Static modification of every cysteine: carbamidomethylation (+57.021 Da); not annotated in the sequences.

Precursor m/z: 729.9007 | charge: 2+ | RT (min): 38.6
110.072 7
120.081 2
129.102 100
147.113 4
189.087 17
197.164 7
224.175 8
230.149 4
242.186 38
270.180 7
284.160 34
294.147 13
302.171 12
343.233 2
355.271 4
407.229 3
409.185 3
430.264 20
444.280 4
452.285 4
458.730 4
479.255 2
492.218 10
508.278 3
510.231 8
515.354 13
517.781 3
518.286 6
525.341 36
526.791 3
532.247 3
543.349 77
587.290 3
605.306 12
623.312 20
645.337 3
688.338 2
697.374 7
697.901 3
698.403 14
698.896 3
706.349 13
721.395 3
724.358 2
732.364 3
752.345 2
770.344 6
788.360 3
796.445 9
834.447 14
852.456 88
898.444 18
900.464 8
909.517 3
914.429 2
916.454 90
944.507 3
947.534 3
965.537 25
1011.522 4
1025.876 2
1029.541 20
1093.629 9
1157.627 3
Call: TSIKIPSSHTLM[Oxidation]K, probability 0.99
Formula: C63H111N17O20S
Monoisotopic mass: 1457.7912 Da
Intensity explained: 82%
From protein: Tumor necrosis factor ligand superfamily member 11 (TNFSF11, O14788)
Protein positions: 245-257
Taxon: Homo sapiens
Measured neutral mass: 1457.787 Da
Order not fixed by the main ion series: T1-S2, P6-S7
Fragment annotation: 147.11 is y1; 294.15 is y2; 407.23 is y3; 508.28 is y4; 645.34 is y5; 732.36 is y6; 916.45 is y8; 458.73 is y8++; 1029.54 is y9; 1157.63 is y10; 189.09 is b2; 302.17 is b3; 430.26 is b4; 543.35 is b5; 526.79 is b10++; 129.10 is y1-H2O; 230.15 is y2-CH4SO; 343.23 is y3-CH4SO; 444.28 is y4-CH4SO; 852.46 is y8-CH4SO; 898.44 is y8-H2O; 965.54 is y9-CH4SO; 1011.52 is y9-H2O; 1093.63 is y10-CH4SO; 284.16 is b3-H2O; 525.34 is b5-H2O; 796.45 is b8-H2O; 517.78 is b10-H2O++; 515.35 is a5; 697.90 is parent-CH4SO++; 721.40 is parent-NH3++; 242.19 is internal IK; 355.27 is internal IKI; 409.19 is internal PSSH; 510.23 is internal PSSHT; 623.31 is internal PSSHTL; 110.07 is imm. H

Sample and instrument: Taxon: Homo sapiens. Digested with trypsin. Fragmented by HCD.